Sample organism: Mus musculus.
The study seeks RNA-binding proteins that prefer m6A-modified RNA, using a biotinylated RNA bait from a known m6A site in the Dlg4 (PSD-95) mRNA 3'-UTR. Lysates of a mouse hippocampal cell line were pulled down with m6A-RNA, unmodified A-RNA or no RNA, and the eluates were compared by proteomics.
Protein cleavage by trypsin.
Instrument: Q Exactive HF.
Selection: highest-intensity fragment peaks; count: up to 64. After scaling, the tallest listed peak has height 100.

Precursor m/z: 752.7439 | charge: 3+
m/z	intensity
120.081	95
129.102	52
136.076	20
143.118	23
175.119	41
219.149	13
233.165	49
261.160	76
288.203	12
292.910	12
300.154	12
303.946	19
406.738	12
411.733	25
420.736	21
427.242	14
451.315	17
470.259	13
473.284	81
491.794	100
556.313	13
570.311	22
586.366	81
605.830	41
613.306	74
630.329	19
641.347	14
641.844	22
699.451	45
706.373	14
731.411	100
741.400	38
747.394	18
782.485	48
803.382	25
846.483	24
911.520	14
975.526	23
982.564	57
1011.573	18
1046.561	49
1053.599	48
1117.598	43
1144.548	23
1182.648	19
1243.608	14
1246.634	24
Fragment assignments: y1 +R = 175.119, y2 +L = 288.203, y4 +AN = 473.284, y5 +L = 586.366, y6 +L = 699.451, y7 +M(+15.99) = 846.483, y8 +E = 975.526, y9 +A = 1046.561, y10 +A = 1117.598, y11 +E = 1246.634, b4 = 427.242, b6 +AD = 613.306, b7 +K = 741.400, b8^2 +V = 420.736, b11^2 +GIE = 570.311, b12^2 +A = 605.830, b13^2 +A = 641.347, y7-64 = 782.485, y9-64 = 982.564, y10-64 = 1053.599, y11-64 = 1182.648, b8-18^2 = 411.733, prec-64^3 = 731.411, int(GIE) = 300.154, b13^2 13C = 641.844
Hits: {"RGVNADKVGIEAAEM(+15.99)LLANLR": "near certain"}
Modified residues: oxidation on M15
Precursor error: +1.9 ppm
Explained intensity: 60%
Bond coverage: 14 of 20
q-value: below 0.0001
From protein: RNA 3'-terminal phosphate cyclase (RtcA, Q9D7H3)
Protein positions: 266-286
Protein's organism: Mus musculus
Measured neutral mass: 2255.210 Da